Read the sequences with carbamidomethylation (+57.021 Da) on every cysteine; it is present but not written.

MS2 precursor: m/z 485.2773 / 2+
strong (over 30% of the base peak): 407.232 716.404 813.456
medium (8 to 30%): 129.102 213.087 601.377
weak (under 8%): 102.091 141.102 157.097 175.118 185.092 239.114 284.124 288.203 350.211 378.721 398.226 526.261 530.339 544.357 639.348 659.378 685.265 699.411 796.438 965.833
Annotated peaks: 129.102 is a2, 157.097 is b2, 175.118 is y1, 185.092 is int. PD-CO, 213.087 is int. PD, 284.124 is int. PDA, 288.203 is y2, 407.232 is y6²⁺, 526.261 is int. PDAK(+114.04), 530.339 is y3, 601.377 is y4, 639.348 is int. PDAK(+114.04)I, 716.404 is y5, 796.438 is y6-NH3, 813.456 is y6
Rank 1: GVPDAK(+114.04)IR
Estimated probability: 99%
Elemental formula: C41H72N14O13
Calculated mass: 968.5403 Da
Matched intensity: 91%
Cleavages seen: 6 of 7
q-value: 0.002

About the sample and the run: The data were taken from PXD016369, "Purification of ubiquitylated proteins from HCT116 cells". Organism(s): Homo sapiens. The study asks which proteins become ubiquitylated when human colon carcinoma cells are exposed to hyperosmotic stress. HCT116 cells were treated with 0.2 M sucrose for 0, 15 or 30 min in two biological replicate experiments, and di-Gly (ubiquitin remnant) peptides were profiled label-free. Recorded for this sample: strain: HCT116; material: cells; health: colon carcinoma; treatment: untreated; dose: 0 M; time: 0 min; extract: di-Gly peptide enrichment of TUBE-captured ubiquitylated proteins. Protein digestion was performed with trypsin. The measurements were made on Q Exactive.